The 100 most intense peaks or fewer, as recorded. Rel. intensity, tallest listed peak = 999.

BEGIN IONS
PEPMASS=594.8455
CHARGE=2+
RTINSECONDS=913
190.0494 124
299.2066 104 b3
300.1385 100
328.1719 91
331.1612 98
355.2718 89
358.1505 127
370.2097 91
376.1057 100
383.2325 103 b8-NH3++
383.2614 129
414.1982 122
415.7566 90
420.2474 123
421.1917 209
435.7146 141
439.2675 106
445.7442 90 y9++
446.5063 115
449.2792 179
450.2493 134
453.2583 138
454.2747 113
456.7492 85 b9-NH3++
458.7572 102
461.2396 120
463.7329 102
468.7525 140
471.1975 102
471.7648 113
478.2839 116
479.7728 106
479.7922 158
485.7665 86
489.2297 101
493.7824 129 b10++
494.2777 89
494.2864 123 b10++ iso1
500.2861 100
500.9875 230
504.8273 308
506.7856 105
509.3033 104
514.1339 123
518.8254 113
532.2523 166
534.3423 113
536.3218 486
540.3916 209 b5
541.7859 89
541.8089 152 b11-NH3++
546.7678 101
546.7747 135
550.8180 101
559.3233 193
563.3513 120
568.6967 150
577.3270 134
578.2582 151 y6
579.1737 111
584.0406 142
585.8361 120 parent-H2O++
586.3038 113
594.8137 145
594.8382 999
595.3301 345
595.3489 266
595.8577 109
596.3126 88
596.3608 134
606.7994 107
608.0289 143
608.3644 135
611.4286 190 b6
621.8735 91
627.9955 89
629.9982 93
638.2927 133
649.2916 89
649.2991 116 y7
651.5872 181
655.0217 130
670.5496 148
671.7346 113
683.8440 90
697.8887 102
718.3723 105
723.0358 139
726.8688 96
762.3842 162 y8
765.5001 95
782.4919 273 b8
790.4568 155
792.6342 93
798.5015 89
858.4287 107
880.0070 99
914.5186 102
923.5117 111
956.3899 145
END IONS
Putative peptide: GKLKIAGNM[+15.9949]GLA (confidence 99%)
PTMs: oxidation on M9; Chemical formula: C51H93N15O15S; Share of listed intensity explained: 14%; Bond coverage: 6 of 11; From protein: Sterol carrier protein 2 (Scp2, P32020); Protein positions: 521-532; Taxon: Mus musculus; Residues the ladder does not order: G1-L3, G7-N8, M9-G10, L11-A12

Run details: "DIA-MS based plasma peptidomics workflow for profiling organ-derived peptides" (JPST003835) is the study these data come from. The sample material stems from Mus musculus. A protease was not used on the sample before the peptides were measured. Measurements were performed with timsTOF HT as the instrument.